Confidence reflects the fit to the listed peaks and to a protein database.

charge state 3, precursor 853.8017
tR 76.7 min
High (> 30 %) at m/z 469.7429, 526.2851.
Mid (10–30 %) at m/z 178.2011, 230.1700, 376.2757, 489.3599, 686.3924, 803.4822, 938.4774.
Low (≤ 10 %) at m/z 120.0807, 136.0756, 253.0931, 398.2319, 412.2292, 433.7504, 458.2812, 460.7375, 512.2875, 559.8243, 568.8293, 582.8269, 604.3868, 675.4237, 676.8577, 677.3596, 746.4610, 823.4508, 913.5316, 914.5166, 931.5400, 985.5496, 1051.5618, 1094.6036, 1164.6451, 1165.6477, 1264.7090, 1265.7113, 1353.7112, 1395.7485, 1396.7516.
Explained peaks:
* 136.08 = imm. Y
* 230.17 = whole tag
* 253.09 = int. DH
* 376.28 = y1+
* 412.23 = b5++
* 458.28 = b2+
* 460.74 = b6-H2O++
* 469.74 = b6++
* 489.36 = y2+
* 526.29 = b7++
* 582.83 = b8++
* 604.39 = y3+
* 675.42 = y4+
* 676.86 = b10++
* 677.36 = b10++ M+1
* 686.39 = b4+
* 746.46 = y5+
* 803.48 = y6+
* 823.45 = b5+
* 913.53 = y7-H2O+
* 914.52 = y7-NH3+
* 931.54 = y7+
* 938.48 = b6+
* 1051.56 = b7+
* 1094.60 = y8+
* 1164.65 = b8+
* 1165.65 = b8+ M+1
* 1264.71 = y10+
* 1265.71 = y10+ M+1
* 1395.75 = y11+
* 1396.75 = y11+ M+1
Peptide: [TMT6plex]-IDLDHDLIMGIYQGAADLK[TMT6plex]
Certainty: 99%
Modifications: a TMT 6/10/11-plex tag on the N-terminus and a TMT 6/10/11-plex tag on K19 | Explained intensity: 88% | Protein: E3 ubiquitin/ISG15 ligase TRIM25 (Trim25, Q61510) | Protein positions: 326-344 | Order taken from the database: I1-D2, L3-D4

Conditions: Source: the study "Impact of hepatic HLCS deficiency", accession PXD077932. The biological material was derived from Mus musculus. Digestion of the proteins employed trypsin. The peptide ions were fragmented by HCD; the mass spectrometer was Orbitrap Fusion Lumos.